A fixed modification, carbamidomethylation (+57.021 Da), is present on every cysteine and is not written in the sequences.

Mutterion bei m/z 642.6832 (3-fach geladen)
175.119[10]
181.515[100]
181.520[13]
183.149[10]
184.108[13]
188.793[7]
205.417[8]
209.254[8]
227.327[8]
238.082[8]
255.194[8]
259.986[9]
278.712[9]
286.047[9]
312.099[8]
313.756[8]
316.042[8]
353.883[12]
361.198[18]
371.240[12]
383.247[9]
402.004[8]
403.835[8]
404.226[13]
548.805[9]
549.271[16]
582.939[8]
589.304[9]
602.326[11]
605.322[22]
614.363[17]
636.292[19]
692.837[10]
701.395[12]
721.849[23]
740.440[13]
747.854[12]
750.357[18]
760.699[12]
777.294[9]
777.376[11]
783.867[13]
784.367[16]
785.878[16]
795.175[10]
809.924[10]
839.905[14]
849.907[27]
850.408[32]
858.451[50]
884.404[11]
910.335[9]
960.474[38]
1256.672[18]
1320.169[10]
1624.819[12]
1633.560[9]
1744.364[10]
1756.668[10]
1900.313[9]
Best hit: LPPPHQPQYQQQLPVR (strong, 90%)
PTMs: none
Monoisotopic mass: 1925.0272 Da
Precursor error: +0.3 ppm
Intensity explained: 14%
Cleavages seen: 6 of 15
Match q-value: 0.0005
Organism: Chlamydomonas reinhardtii
Residues the ladder does not order: L1-P2, P4-Q6, P7-Q10, Q11-L13, P14-V15
Assigned peaks:
175.119[10] (y1)
181.515[100] (?)
181.520[13] (?)
183.149[10] (a2)
184.108[13] (?)
188.793[7] (?)
205.417[8] (?)
209.254[8] (?)
227.327[8] (?)
238.082[8] (?)
255.194[8] (?)
259.986[9] (?)
278.712[9] (?)
286.047[9] (?)
312.099[8] (?)
313.756[8] (?)
316.042[8] (?)
353.883[12] (?)
361.198[18] (?)
371.240[12] (y3)
383.247[9] (?)
402.004[8] (?)
403.835[8] (?)
404.226[13] (?)
548.805[9] (?)
549.271[16] (?)
582.939[8] (?)
589.304[9] (?)
602.326[11] (?)
605.322[22] (?)
614.363[17] (?)
636.292[19] (?)
692.837[10] (?)
701.395[12] (?)
721.849[23] (?)
740.440[13] (y6)
747.854[12] (?)
750.357[18] (?)
760.699[12] (?)
777.294[9] (?)
777.376[11] (?)
783.867[13] (?)
784.367[16] (?)
785.878[16] (?)
795.175[10] (?)
809.924[10] (y13(2+))
839.905[14] (?)
849.907[27] (?)
850.408[32] (?)
858.451[50] (y14(2+))
884.404[11] (?)
910.335[9] (?)
960.474[38] (?)
1256.672[18] (y10)
1320.169[10] (?)
1624.819[12] (?)
1633.560[9] (?)
1744.364[10] (?)
1756.668[10] (?)
1900.313[9] (?)

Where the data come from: Organism(s): Chlamydomonas reinhardtii. The sample: strain: CC-4422 (dhc1b-3, mt+); genotype: dhc1b-3 temperature-sensitive dynein-2 heavy chain mutant; material: cilia; treatment: 34 °C for 10 hours, in situ DSSO cross-linking; medium: Tris-acetate-phosphate (TAP); extract: DSSO cross-linked peptides, size exclusion chromatography fraction; fraction: SEC C4. Peptides were produced with trypsin as the protease. The instrument used was Orbitrap Eclipse.